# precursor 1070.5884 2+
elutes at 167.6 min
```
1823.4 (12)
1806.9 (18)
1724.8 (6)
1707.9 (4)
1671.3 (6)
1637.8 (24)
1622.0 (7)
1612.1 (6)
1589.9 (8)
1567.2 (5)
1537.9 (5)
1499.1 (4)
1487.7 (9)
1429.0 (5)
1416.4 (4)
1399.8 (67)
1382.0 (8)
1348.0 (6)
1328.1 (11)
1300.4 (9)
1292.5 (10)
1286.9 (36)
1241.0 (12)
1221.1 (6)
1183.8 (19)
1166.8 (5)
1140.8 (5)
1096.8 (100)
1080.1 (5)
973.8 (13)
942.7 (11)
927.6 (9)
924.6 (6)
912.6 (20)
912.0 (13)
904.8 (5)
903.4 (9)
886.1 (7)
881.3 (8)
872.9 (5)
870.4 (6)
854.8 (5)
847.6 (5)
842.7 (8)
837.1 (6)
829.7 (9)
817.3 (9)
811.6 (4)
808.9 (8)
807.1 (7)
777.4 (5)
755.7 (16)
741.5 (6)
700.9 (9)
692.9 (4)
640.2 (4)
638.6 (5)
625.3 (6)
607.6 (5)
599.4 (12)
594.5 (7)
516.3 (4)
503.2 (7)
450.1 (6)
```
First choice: DTTPLNVLCSPGIQVVSVGIK - 99%
Elemental formula: C94H162N24O30S
Precursor error: +0.6 ppm
Share of listed intensity explained: 56%
Cleavages seen: 10 of 20
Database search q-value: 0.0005
Protein's organism: Homo sapiens
Neutral mass: 2139.162 Da
Order taken from the database: D1-T3, P4-L5, P11-G12, Q14-V16, S17-K21
Fragment annotation: {"y5+": 503.2, "y8+": 829.7, "y9+": 942.7, "y11+": 1096.8, "y12+": 1183.8, "y13+": 1286.9, "y14+": 1399.8, "y14++": 700.9, "y15+": 1499.1, "y16++": 807.1, "y18+": 1823.4, "y18++": 912.0, "b7+": 741.5, "b16+": 1637.8, "y8-H2O+": 811.6, "y9-H2O+": 924.6, "y12-NH3+": 1166.8, "y14-H2O+": 1382.0, "y18-H2O++": 903.4, "b6-NH3+": 625.3, "b17-NH3+": 1707.9, "b18-NH3+": 1806.9}

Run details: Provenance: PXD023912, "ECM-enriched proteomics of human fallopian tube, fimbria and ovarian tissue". Source species: Homo sapiens. Experimental condition: material: ovary; clinical group: healthy; extract: ECM-enriched fraction. Protein cleavage by trypsin. Analysis was carried out on Q Exactive. Fragment m/z values are accurate only to about 0.5.